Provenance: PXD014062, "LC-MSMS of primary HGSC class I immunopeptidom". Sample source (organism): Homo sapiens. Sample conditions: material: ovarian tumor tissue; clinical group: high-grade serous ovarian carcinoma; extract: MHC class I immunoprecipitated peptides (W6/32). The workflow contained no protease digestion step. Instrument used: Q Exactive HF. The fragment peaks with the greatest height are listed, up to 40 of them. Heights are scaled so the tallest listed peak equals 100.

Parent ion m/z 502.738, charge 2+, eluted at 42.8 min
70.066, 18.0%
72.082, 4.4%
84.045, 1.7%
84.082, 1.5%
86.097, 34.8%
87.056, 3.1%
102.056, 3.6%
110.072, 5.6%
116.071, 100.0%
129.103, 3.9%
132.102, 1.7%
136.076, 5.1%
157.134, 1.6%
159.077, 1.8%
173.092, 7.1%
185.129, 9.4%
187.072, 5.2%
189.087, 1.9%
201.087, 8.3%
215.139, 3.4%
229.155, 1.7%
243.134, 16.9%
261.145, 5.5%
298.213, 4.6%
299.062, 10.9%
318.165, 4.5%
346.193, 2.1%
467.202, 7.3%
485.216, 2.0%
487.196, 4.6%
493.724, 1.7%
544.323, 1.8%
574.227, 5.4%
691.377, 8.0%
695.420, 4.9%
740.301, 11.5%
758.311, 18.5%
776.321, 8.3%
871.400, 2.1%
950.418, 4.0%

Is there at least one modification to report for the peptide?
No, nothing to report.

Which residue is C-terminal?
That is proline (P).

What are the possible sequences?
GEYHSTTLP
Probability correct: 99%

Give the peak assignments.
116.071: y1
86.097: imm(L/I)
758.311: b7-H2O
70.066: imm(P)
776.321: b7
110.072: imm(H)
574.227: b5
187.072: b2
136.076: imm(Y)
487.196: b4
102.056: imm(E)
215.139: int(TL)
871.400: b8-H2O
189.087: int(ST)
159.077: a2
229.155: y2
84.045: imm(E-H2O)

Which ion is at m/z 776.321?
m/z 776.321 is b7: the first 7 residues (GEYHSTT), charge 1+.

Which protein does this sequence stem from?
Gypsy retrotransposon integrase-like protein 1 (GIN1, Q9NXP7), residues 22 to 30.